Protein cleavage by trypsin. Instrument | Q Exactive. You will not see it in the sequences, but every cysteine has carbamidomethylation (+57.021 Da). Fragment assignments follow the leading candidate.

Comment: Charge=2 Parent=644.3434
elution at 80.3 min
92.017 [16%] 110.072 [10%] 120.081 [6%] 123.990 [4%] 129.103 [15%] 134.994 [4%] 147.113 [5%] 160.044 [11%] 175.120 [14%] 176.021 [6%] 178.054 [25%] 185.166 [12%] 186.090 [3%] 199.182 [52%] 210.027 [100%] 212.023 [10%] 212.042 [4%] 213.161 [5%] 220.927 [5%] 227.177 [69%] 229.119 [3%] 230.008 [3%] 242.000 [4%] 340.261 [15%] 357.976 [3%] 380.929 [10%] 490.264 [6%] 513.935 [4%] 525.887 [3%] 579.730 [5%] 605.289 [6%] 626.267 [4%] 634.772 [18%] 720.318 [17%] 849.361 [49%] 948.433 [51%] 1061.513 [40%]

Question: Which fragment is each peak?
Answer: 175.120 y1, 490.264 y4, 605.289 y5, 720.318 y6, 849.361 y7, 948.433 y8, 1061.513 y9, 227.177 b2, 340.261 b3, 199.182 a2, 185.166 IV-CO internal, 213.161 IV internal, 229.119 VE internal

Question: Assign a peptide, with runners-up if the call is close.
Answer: LLIVEDDESVR 99%

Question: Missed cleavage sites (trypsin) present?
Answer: It has none.

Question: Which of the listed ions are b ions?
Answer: b2 and b3.

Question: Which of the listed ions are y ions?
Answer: y1, y4, y5, y6, y7, y8 and y9.

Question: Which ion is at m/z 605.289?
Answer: mz=605.289; ion=y5; description=the last 5 residues (DESVR), charge 1+